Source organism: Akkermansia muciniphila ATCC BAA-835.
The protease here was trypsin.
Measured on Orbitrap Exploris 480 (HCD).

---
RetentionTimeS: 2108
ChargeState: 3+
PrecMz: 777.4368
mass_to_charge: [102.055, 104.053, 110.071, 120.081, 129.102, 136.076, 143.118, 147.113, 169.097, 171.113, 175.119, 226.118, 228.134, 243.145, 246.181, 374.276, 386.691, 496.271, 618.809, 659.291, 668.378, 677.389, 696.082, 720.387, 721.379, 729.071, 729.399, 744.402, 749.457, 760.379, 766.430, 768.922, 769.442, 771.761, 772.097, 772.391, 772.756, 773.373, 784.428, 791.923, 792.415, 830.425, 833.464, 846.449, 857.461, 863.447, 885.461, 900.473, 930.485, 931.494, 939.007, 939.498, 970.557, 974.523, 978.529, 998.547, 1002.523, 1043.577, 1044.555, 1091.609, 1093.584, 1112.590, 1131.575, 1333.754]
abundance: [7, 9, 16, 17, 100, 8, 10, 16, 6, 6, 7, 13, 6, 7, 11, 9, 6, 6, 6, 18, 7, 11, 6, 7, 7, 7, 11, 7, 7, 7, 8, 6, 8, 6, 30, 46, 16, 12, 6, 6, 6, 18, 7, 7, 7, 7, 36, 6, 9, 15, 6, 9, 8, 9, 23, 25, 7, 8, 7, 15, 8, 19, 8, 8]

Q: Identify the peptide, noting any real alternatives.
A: {"RGDMQALLLNKINNEFVKVK": "99%"}

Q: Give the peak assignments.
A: 102.06 immonium E; 104.05 immonium M; 120.08 immonium F; 129.10 y(1)-H2O; 147.11 y(1); 246.18 y(2); 374.28 y(3); 386.69 b(7)++; 659.29 b(6); 668.38 b(12)-H2O++; 677.39 b(12)++; 749.46 y(6); 771.76 p-NH3+++; 857.46 a(8); 885.46 b(8); 970.56 a(9); 998.55 b(9); 1112.59 b(10)

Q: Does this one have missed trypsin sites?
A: Yes, 3; the enzyme did not cut after R1, K11 and K18.

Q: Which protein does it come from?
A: O-GlcNAcase (AMLFYP55_01731, A0A6N2RS64), residues 248 to 267 (other genes whose proteins hold it: 1).

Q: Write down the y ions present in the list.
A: y1, y2, y3 and y6.